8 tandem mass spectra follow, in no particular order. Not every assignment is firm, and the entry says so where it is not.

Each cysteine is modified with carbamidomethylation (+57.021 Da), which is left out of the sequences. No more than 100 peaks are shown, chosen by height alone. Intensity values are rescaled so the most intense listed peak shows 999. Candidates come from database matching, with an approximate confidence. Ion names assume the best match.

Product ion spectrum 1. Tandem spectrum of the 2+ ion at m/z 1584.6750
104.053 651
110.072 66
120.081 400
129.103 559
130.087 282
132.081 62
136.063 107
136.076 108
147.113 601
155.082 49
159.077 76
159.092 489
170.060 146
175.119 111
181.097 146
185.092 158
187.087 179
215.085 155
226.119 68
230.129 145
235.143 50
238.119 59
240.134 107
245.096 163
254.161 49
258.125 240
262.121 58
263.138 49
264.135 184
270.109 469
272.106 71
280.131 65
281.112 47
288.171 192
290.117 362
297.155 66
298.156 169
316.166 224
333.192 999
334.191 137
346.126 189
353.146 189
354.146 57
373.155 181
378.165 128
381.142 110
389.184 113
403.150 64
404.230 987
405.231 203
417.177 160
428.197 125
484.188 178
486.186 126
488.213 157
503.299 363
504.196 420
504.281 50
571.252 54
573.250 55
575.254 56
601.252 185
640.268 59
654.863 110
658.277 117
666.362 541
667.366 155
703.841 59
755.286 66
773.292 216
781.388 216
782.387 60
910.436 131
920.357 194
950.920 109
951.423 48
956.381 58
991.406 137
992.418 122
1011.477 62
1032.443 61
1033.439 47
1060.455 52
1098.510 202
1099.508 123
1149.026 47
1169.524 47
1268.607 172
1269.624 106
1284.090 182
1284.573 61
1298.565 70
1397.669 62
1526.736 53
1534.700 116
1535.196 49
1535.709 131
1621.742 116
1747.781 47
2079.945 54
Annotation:
ion	m/z
y1+ +K	147.113
y2+ +W	333.192
y3+ +A	404.230
y4+ +V	503.299
y5+ +Y	666.362
y6+ +D	781.388
y7+ +E	910.436
y8+ +T	1011.477
y9+ +S	1098.510
y11+ +GL	1268.607
y12+ +E	1397.669
y13+ +H	1534.700
y14+ +S	1621.742
y20++	1149.026
b2+ +TG	159.077
b3+ +M	290.117
y1-H2O+	129.103
y1-NH3+	130.087
y2-NH3+	316.166
b3-H2O+	272.106
b4-H2O+	403.150
b5-H3PO4+	504.196
b6-H3PO4+	601.252
b7-H3PO4+	658.277
b8-H3PO4+	773.292
b9-H3PO4+	920.357
b10-H3PO4+	991.406
a3+	262.121
internal PG	155.082
internal AW-CO	230.129
internal YV-CO	235.143
internal AW	258.125
internal YV	263.138
internal PGD	270.109
internal TED	346.126
internal DYV	378.165
internal PGDF	417.177
internal PGDFA	488.213
imm. M	104.053
imm. H	110.072
imm. F	120.081
imm. Y	136.076
imm. W	159.092
y3+ 13C	405.231
y5+ 13C	667.366
y6+ 13C	782.387
b10-H3PO4+ 13C	992.418
y9+ 13C	1099.508
y13+ 13C	1535.709
Best hit: TGMMT(ph)PGDFASLQESHEGLSTEDYVAWK via the M+1 peak [0.95]

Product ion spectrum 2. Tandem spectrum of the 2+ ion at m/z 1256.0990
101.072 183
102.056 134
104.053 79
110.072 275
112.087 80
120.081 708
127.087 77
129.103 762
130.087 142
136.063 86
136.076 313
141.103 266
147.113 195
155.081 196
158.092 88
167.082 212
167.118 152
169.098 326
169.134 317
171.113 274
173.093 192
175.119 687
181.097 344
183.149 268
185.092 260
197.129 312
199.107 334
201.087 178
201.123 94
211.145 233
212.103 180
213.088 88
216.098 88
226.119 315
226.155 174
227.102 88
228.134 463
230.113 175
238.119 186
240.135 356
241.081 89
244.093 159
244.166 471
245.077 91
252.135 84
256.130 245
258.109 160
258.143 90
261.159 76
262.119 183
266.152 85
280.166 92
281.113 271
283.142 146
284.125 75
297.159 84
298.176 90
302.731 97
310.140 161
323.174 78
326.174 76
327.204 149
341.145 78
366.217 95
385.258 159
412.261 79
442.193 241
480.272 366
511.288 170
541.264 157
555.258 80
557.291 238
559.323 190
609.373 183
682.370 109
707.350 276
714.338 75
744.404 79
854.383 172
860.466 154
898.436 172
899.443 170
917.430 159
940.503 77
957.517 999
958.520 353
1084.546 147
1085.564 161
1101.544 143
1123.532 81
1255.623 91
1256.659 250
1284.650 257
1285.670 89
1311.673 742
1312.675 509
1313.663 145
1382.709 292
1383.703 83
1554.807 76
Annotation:
ion	m/z
y1+ +R	175.119
y3+ +PI	385.258
y8+	860.466
y9+ +P	957.517
y10+ +Q	1085.564
y12+ +PE	1311.673
y13+ +A	1382.709
y1-NH3+	158.092
b4-H3PO4+	412.261
b5-H3PO4+	559.323
b8-H3PO4+	917.430
internal QPP	323.174
imm. Q	101.072
imm. E	102.056
imm. R-NH3	112.087
imm. F	120.081
y9+ 13C	958.520
y12+ 13C	1312.675
y13+ 13C	1383.703
Best hit: KTVT(ph)FNEDLAPEQPPSGSFPIR via the M+1 peak [0.45] or KT(ph)VTFNEDLAPEQPPSGSFPIR via the M+1 peak [0.40]

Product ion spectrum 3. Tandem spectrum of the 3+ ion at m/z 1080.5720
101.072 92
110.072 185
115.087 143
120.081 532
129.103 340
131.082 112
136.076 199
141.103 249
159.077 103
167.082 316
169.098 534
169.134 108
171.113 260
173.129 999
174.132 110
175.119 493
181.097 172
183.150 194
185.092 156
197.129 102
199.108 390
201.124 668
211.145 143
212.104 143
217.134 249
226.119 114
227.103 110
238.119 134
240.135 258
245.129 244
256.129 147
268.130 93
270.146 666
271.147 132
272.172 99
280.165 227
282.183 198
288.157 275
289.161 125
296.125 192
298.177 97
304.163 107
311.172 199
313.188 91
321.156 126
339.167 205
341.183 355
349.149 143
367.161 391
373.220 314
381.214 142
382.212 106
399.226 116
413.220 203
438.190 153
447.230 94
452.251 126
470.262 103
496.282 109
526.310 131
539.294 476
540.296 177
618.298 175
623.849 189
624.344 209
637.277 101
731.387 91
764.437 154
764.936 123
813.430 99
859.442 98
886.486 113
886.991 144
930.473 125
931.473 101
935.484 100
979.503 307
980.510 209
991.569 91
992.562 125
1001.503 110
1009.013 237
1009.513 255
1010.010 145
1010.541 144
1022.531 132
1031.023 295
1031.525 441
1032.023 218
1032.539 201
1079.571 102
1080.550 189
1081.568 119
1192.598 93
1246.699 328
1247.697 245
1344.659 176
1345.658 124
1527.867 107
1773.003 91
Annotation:
ion	m/z
y1+ +R	175.119
y3+ +PT	373.220
y5+ +PS(ph)	637.277
y12+	1344.659
y15++ +PAL	813.430
y17++ +PF	935.484
b2+ +SI	201.124
b3+ +S	288.157
y5-H3PO4+	539.294
y9-H3PO4+	991.569
y9-H3PO4++	496.282
y12-H3PO4+	1246.699
y12-H3PO4++	623.849
y15-H3PO4+	1527.867
y15-H3PO4++	764.437
y17-H3PO4++	886.486
b3-H2O+	270.146
b4-H2O+	341.183
a2+	173.129
internal SAP-H2O	238.119
internal SAP	256.129
internal PSL-H2O	280.165
internal PAL	282.183
internal PSL	298.177
internal TPSL	399.226
internal PFPA	413.220
internal PASPV	452.251
internal PSLTA	470.262
imm. Q	101.072
imm. F	120.081
a2+ 13C	174.132
b3-H2O+ 13C	271.147
b3+ 13C	289.161
y5-H3PO4+ 13C	540.296
y15-H3PO4++ 13C	764.936
y17-H3PO4++ 13C	886.991
y12-H3PO4+ 13C	1247.697
y12+ 13C	1345.658
Best hit: SISAPTPSLTAATGLPFPALPASPVKQPS(ph)PTR via the M+2 peak [0.90]

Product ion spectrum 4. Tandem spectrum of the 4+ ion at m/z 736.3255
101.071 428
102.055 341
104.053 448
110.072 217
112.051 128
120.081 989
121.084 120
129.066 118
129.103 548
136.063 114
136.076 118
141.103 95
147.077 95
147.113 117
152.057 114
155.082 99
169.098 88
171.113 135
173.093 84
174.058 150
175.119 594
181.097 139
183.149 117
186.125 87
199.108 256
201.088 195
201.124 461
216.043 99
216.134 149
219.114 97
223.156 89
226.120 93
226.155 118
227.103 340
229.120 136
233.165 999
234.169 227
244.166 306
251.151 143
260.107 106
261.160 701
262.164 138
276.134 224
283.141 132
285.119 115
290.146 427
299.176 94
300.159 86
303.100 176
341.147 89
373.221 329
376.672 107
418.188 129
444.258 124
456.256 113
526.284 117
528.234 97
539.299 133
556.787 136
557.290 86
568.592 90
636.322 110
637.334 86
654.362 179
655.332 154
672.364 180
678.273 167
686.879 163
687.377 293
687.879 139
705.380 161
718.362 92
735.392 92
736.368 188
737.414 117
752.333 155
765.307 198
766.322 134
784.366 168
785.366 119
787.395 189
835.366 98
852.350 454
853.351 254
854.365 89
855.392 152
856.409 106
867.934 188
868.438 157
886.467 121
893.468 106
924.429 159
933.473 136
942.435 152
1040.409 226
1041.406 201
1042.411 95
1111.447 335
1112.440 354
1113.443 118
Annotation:
ion	m/z
y1+ +K	147.113
y2+ +P	244.166
y6+	672.364
y7+ +D	787.395
y8+ +V	886.467
y10++ +PE	556.787
b2+ +DI	229.120
b6+	752.333
b6++	376.672
y1-H2O+	129.103
y2-H2O+	226.155
y6-H2O+	654.362
y6-NH3+	655.332
b13-H3PO4++	718.362
a2+	201.124
imm. E	102.055
y10++ 13C	557.290
Best hit: DIS(ph)KLDKPSEPENS(ph)EPEVDENGKPK via the M+1 peak [0.50] or DISKLDKPS(ph)EPENS(ph)EPEVDENGKPK via the M+1 peak [0.25] or DIS(ph)KLDKPS(ph)EPENSEPEVDENGKPK via the M+1 peak [0.15]

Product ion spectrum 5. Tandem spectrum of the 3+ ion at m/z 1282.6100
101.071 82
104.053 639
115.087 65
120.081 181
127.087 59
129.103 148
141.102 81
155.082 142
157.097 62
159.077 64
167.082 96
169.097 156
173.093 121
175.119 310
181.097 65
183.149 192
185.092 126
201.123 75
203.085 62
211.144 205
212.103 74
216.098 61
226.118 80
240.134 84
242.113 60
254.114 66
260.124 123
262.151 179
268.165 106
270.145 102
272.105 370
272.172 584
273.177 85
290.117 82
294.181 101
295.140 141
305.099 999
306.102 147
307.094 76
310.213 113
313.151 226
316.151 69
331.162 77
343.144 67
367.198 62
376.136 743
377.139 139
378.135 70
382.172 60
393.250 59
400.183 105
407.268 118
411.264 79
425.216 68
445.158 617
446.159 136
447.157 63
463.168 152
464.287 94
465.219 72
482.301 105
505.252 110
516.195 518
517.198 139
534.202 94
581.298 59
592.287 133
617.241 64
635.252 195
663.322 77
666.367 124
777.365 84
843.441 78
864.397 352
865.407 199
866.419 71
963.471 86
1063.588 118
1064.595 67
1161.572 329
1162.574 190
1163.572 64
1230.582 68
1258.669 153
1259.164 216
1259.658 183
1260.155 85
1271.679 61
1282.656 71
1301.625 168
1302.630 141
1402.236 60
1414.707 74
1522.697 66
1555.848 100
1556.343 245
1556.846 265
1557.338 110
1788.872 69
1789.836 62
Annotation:
ion	m/z
y1+ +R	175.119
y2+ +S	262.151
y4+ +GW	505.252
y5+ +S	592.287
y6+ +A	663.322
y7+ +N	777.365
y8+ +S	864.397
y9+ +V	963.471
y11+ +PT	1161.572
b2+ +GP	155.082
b3+ +L	268.165
y12-H3PO4+	1230.582
y14-H3PO4+	1414.707
a2+	127.087
imm. Q	101.071
imm. F	120.081
y8+ 13C	865.407
y11+ 13C	1162.574
y11+ 13C2	1163.572
Best hit: GPLFGPSGINTSNNGAFSPSQSTLLAS(ph)PTVSNASGWSR via the M+2 peak [0.90]

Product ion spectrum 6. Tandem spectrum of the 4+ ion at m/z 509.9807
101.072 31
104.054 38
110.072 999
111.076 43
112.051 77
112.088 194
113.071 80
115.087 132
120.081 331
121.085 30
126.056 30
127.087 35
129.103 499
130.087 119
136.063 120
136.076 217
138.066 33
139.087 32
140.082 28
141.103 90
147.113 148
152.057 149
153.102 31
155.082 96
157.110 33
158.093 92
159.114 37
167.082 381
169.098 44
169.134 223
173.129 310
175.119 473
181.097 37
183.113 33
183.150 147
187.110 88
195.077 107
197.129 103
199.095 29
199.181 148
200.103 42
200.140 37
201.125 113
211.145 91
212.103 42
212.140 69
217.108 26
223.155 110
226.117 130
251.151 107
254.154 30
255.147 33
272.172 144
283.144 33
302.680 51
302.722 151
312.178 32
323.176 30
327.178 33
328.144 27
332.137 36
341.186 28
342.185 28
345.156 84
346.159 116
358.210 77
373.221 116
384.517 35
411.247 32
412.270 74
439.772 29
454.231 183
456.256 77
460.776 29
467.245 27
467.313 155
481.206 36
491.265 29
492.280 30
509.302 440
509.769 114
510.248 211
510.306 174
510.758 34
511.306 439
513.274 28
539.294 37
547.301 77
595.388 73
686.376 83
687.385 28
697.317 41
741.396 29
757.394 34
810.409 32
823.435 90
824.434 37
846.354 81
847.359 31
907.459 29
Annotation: -
Best hit: not identified

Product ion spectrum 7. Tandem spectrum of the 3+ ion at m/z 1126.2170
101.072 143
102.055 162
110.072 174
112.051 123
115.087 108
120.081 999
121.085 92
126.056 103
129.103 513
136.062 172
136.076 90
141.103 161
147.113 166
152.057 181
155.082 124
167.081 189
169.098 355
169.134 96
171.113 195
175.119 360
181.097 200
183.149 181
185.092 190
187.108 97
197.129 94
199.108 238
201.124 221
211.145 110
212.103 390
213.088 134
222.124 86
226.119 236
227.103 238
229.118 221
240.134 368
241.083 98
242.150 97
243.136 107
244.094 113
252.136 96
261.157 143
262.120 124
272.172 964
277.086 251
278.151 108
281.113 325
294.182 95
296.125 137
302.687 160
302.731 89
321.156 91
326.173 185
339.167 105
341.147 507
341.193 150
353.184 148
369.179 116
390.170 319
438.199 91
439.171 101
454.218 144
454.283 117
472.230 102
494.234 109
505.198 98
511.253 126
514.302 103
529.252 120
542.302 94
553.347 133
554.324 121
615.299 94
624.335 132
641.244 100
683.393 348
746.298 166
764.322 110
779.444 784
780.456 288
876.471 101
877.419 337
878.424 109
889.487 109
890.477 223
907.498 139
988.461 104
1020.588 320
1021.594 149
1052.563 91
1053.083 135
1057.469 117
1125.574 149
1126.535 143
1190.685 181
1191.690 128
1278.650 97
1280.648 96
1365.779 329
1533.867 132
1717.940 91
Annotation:
ion	m/z
y1+ +R	175.119
y2+ +P	272.172
y3+ +S(ph)	439.171
y7+	877.419
b2+ +M(ox)E	277.086
b3+ +I	390.170
b4+ +D	505.198
b7+ +TSA	764.322
y3-H3PO4+	341.193
y4-H3PO4+	454.283
y5-H3PO4+	553.347
y7-H3PO4+	779.444
y8-H3PO4+	907.498
y8-NH3+	988.461
y8-H2O++	494.234
y9-H3PO4+	1020.588
y11-H3PO4+	1190.685
b2-CH4SO+	213.088
b3-CH4SO+	326.173
b7-H2O+	746.298
internal EPN	341.147
internal PNELG	511.253
internal PNELGI	624.335
imm. Q	101.072
imm. E	102.055
y7+ 13C	878.424
y9-H3PO4+ 13C	1021.594
y11-H3PO4+ 13C	1191.690
Best hit: M(ox)EIDTSAPTILESTEPNELGIIQPEVIS(ph)PR via the M+1 peak [0.85]

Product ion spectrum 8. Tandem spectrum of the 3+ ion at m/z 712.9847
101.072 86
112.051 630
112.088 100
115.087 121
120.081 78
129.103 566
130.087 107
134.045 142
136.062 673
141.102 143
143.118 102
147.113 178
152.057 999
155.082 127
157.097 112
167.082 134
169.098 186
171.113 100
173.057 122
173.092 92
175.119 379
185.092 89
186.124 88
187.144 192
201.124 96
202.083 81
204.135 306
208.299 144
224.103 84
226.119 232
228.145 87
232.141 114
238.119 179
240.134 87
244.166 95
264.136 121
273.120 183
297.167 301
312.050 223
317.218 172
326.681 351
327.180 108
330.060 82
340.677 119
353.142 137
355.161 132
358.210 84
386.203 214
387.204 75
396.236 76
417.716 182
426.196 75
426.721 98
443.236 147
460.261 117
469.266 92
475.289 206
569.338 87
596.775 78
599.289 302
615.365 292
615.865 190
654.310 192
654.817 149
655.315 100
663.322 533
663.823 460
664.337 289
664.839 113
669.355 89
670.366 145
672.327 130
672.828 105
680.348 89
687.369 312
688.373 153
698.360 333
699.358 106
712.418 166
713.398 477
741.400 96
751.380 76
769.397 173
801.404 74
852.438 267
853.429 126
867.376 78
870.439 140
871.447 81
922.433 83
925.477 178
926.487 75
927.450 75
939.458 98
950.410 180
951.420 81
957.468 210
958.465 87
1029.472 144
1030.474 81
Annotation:
ion	m/z
y1+ +K	147.113
y2+ +G	204.135
y3+ +L	317.218
y5+ +GT	475.289
y7+ +PD	687.369
y8+ +N	801.404
b4+	443.236
b8+	867.376
y1-H2O+	129.103
y1-NH3+	130.087
y2-H2O+	186.124
y4-NH3++	201.124
y7-H2O+	669.355
y10-H3PO4+	957.468
b6-H3PO4+	599.289
b7-H3PO4+	698.360
b8-H3PO4+	769.397
b9-H3PO4+	870.439
b9-H2O+	950.410
imm. R-NH3	112.088
y7+ 13C	688.373
b7-H3PO4+ 13C	699.358
b9-H3PO4+ 13C	871.447
b9-H2O+ 13C	951.420
y10-H3PO4+ 13C	958.465
Best hit: RNTASS(ph)VATLS(ph)SNPDGTLGK via the M+1 peak [0.50] or RNTAS(ph)SVATLS(ph)SNPDGTLGK via the M+1 peak [0.30] or RNTASS(ph)VAT(ph)LSSNPDGTLGK via the M+1 peak [0.05] or RNTAS(ph)SVAT(ph)LSSNPDGTLGK via the M+1 peak [0.05]

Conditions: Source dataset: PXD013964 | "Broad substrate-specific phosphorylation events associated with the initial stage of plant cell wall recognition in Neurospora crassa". This sample is of Neurospora crassa origin. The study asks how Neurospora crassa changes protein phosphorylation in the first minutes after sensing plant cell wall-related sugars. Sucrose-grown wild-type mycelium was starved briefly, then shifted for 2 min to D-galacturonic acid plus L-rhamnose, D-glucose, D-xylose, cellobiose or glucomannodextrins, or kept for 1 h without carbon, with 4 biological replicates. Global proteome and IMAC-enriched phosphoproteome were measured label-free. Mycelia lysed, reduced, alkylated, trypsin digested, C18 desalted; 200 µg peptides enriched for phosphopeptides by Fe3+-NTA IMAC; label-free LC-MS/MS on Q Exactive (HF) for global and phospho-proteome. The enzyme used for digestion was trypsin.